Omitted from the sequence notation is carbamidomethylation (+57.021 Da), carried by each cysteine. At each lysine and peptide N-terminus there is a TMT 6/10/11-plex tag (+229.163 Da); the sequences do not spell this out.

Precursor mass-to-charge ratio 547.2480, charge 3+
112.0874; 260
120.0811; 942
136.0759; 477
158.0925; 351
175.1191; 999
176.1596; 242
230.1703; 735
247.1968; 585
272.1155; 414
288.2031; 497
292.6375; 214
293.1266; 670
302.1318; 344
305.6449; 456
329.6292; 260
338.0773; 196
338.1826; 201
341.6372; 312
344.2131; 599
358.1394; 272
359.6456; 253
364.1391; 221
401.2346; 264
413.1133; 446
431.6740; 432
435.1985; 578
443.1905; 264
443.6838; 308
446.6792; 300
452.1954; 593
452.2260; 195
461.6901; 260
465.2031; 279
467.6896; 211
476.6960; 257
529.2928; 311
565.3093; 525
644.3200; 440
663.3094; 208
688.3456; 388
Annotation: 175.1191 -> y1; 338.1826 -> y2; 452.2260 -> y3; 565.3093 -> y4; 359.6456 -> y5++; 476.6960 -> y7++; 344.2131 -> b1; 688.3456 -> b4; 158.0925 -> y1-NH3; 435.1985 -> y3-NH3; 467.6896 -> y7-H2O++; 112.0874 -> imm(R-NH3); 120.0811 -> imm(F); 136.0759 -> imm(Y); 230.1703 -> tag ion
Call: NTQDFSDINYR, carrying a calcium ion in place of two protons (+37.947 Da) at an undetermined site, 90%
Measured neutral mass: 1638.722 Da

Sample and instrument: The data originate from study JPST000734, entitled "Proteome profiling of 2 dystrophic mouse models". The sample was taken from Mus musculus. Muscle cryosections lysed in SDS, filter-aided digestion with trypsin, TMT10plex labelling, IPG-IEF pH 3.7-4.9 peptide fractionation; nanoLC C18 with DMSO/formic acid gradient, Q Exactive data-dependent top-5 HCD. Experimental condition: strain: C57BL/6 background; material: tibialis anterior muscle; health: mixed: healthy and Duchenne muscular dystrophy models; time: 80 weeks of age; multiplexed genotypes: wild type, mdx, mdx52 (3 mice each); fraction: IEF fraction 23. Protein cleavage by trypsin. The peptide ions were fragmented by HCD; the mass spectrometer was Q Exactive.